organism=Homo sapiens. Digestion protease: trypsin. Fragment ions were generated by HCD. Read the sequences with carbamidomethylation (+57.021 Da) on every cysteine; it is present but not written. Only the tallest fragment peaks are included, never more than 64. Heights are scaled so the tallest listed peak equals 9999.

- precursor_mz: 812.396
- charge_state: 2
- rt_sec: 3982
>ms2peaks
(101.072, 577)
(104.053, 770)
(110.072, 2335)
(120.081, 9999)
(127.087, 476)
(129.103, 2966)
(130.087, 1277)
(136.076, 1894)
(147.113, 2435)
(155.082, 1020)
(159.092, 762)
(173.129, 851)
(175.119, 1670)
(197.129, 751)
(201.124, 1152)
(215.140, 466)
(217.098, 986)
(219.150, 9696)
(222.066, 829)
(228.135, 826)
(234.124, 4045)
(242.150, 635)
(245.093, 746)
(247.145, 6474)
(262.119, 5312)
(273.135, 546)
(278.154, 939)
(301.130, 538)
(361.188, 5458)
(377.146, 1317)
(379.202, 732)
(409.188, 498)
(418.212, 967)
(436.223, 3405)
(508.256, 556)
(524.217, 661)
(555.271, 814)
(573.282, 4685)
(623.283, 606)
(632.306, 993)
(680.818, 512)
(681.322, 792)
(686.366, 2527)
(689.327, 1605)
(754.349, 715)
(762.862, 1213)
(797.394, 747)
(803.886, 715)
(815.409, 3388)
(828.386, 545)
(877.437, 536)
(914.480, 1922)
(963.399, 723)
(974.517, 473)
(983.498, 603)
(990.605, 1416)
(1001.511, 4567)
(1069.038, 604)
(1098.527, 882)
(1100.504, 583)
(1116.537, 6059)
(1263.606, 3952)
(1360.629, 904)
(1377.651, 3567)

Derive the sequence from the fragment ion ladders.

Taking the precursor at m/z 812.396 with its charge of 2+, we get a neutral mass of 1622.777 Da.

y series from the C-terminal end, starting value H2O + H+ (19.018):
y1 147.113: +128.095 = K
y2 278.154: +131.041 = M
y3 379.202: +101.048 = T
y4 436.223: +57.021 = G
y5 573.282: +137.059 = H
y6 686.366: +113.084 = L/I
y7 815.409: +129.043 = E
y8 914.480: +99.071 = V
y9 1001.511: +87.031 = S
y10 1116.537: +115.026 = D
y11 1263.606: +147.069 = F
y12 1377.651: +114.045 = N
From: last y ion; to: whole peptide (MH+); difference: 246.13 = maybe F + V; order not shown

b series, reading in from the N-terminus, initial value a proton (1.007):
b2 247.145: +246.138 = maybe F + V; order not shown
b3 361.188: +114.043 = N
b4 508.256: +147.068 = F
b5 623.283: +115.027 = D

That gives [246.138]NFDSVELHGTMK; these steps do not settle the rest. Read L as L or I.

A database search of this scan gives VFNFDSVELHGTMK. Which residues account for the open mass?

- VF: calculated 246.137, observed 246.138
Its calculated mass is 1622.776 Da, and the precursor gives 1622.777.

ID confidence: 99%
Matched peaks: 104.053 [imm M], 110.072 [imm H], 120.081 [imm F], 129.103 [y1-H2O], 130.087 [y1-NH3], 147.113 [y1], 219.150 [a2], 234.124 [int. FN-CO], 247.145 [b2], 262.119 [int. FN], 278.154 [y2], 361.188 [b3], 377.146 [int. NFD], 379.202 [y3], 409.188 [int. FNF], 418.212 [y4-H2O], 436.223 [y4], 508.256 [b4], 524.217 [int. FNFD], 555.271 [y5-H2O], 573.282 [y5], 623.283 [b5], 632.306 [y11++], 680.818 [y12-NH3++], 681.322 [y12-NH3++ 13C], 686.366 [y6], 689.327 [y12++], 754.349 [y13-NH3++], 762.862 [y13++], 797.394 [y7-H2O], 803.886 [p-NH3++], 815.409 [y7], 914.480 [y8], 983.498 [y9-H2O], 1001.511 [y9], 1098.527 [y10-H2O], 1116.537 [y10], 1263.606 [y11], 1360.629 [y12-NH3], 1377.651 [y12]